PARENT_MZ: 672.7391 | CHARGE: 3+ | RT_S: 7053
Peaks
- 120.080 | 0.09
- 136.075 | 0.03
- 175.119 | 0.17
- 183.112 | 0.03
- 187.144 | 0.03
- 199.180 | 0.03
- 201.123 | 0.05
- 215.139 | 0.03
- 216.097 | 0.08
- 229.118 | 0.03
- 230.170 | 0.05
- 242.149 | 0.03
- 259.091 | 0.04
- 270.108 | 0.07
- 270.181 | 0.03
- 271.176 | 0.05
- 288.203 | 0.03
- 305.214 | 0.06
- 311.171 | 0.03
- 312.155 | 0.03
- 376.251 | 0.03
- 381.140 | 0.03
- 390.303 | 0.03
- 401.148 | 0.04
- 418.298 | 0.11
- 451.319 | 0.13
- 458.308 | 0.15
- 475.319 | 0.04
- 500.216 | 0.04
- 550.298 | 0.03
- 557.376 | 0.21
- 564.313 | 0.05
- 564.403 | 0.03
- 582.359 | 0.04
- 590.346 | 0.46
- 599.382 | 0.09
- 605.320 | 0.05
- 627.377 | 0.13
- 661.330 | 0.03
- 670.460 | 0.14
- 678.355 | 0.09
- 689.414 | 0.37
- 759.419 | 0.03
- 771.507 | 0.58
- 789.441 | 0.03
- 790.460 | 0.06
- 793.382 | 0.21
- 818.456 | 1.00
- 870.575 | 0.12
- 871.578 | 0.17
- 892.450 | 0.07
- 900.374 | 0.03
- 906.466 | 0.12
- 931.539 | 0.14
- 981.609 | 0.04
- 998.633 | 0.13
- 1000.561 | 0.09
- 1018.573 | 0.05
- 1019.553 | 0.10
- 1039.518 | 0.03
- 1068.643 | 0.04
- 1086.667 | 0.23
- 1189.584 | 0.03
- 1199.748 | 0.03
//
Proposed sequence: [+304.2071]-IGDVEISQVTIVGIIR
Confidence in the match: high, 99%
Close rivals: none
PTMs: a TMTpro tag on the N-terminus | Molecular formula: C84[13C]7H159N21[15N]2O27 | Explained intensity: 65% | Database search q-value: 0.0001 | From protein: Replication protein A 32 kDa subunit (Rpa2, Q62193) | Protein positions: 66-81 | Protein's organism: Mus musculus | Precursor neutral mass: 2015.195 Da | Residues the ladder does not order: G13-I14
Fragment annotation: 175.12 is y1 | 288.20 is y2 | 458.31 is y4 | 557.38 is y5 | 670.46 is y6 | 771.51 is y7 | 870.58 is y8 | 998.63 is y9 | 418.30 is b1 | 475.32 is b2 | 590.35 is b3 | 689.41 is b4 | 818.46 is b5 | 931.54 is b6 | 1018.57 is b7 | 271.18 is y2-NH3 | 981.61 is y9-NH3 | 1068.64 is y10-NH3 | 1000.56 is b7-H2O | 390.30 is a1 | 790.46 is a5 | 183.11 is internal-IS-H2O | 187.14 is internal-TI-CO | 201.12 is internal-IS | 215.14 is internal-TI | 216.10 is internal-SQ | 229.12 is internal-VE | 270.18 is internal-IVG | 305.21 is cleaved tag

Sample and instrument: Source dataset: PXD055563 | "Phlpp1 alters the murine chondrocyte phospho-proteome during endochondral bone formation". The sample under study is from Mus musculus. Experimental condition: material: chondrocytes; extract: total protein (unenriched); fraction: 10. The digest was prepared with trypsin. Recorded on Orbitrap Fusion Lumos.